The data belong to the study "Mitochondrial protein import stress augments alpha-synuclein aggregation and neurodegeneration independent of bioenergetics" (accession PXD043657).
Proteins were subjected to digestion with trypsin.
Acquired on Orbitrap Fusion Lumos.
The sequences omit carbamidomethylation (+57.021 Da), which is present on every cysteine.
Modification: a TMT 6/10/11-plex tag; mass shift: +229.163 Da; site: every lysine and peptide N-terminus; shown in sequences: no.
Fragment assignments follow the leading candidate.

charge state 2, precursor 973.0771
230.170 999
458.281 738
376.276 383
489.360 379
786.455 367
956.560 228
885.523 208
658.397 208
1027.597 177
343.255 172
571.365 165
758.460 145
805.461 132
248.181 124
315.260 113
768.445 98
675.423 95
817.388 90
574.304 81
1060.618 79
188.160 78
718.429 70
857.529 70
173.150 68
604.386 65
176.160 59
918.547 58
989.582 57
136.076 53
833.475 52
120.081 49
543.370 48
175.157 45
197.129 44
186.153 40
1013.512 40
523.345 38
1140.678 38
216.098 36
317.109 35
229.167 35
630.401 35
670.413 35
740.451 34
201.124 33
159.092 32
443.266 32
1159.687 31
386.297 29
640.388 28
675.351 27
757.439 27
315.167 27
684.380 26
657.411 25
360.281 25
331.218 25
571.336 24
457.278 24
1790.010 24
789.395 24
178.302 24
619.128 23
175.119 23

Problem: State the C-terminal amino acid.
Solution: K, lysine.

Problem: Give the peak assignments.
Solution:
376.276  y1
489.360  y2
604.386  y3
718.429  y4
805.461  y5
918.547  y6
989.582  y7
1060.618  y8
1159.687  y9
343.255  b1
458.281  b2
571.365  b3
658.397  b4
786.455  b5
885.523  b6
956.560  b7
1027.597  b8
1140.678  b9
640.388  b4-H2O
768.445  b5-H2O
315.260  a1
543.370  a3
630.401  a4
758.460  a5
857.529  a6
201.124  int(LS)
216.098  int(SQ)
315.167  int(SQV)
317.109  int(SND)
230.170  intact tag

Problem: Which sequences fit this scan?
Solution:
* LDLSQVAAISNDLK [0.99]

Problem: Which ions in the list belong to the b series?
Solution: b1, b2, b3, b4, b5, b6, b7, b8 and b9.

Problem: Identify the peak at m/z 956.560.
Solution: m/z 956.560 is identified as b7, representing the first 7 residues (LDLSQVA), charge 1+.

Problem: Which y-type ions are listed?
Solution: y1, y2, y3, y4, y5, y6, y7, y8 and y9.

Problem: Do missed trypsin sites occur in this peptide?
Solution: Zero.